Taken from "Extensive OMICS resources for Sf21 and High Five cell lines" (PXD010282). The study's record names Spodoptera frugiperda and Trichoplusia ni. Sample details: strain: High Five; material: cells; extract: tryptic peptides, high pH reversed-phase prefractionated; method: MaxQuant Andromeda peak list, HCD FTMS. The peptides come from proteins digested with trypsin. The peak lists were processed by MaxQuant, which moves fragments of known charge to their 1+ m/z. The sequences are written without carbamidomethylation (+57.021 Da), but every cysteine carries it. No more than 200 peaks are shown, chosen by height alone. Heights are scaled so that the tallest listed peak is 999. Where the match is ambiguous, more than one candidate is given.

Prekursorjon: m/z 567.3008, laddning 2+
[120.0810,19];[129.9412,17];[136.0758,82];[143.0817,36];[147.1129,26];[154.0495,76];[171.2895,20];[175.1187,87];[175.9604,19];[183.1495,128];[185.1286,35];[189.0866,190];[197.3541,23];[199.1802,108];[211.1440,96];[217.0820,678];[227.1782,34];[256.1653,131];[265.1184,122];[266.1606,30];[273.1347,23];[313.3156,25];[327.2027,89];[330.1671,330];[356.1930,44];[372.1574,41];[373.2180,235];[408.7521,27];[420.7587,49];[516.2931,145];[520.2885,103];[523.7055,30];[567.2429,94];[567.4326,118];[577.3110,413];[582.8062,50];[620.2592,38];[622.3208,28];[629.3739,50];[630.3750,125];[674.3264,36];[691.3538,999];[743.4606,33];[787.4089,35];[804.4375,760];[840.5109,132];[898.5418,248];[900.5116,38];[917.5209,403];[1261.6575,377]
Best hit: SELLNGFPTR
Confidence in the match: 0.99
Other candidates: -
Elemental formula: C50H80N14O16
Calculated monoisotopic mass: 1132.5877 Da
Precursor mass error: -0.6 ppm
Share of listed intensity explained: 61%
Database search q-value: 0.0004
Peak assignments:
- 691.35: y6
- 804.44: y7
- 217.08: b2
- 577.31: y5
- 917.52: y8
- 330.17: b3
- 373.22: y3
- 189.09: a2
- 520.29: y4
- 175.12: y1
- 356.19: y3-17
- 674.33: y6-17
- 787.41: y7-17
- 120.08: immonium F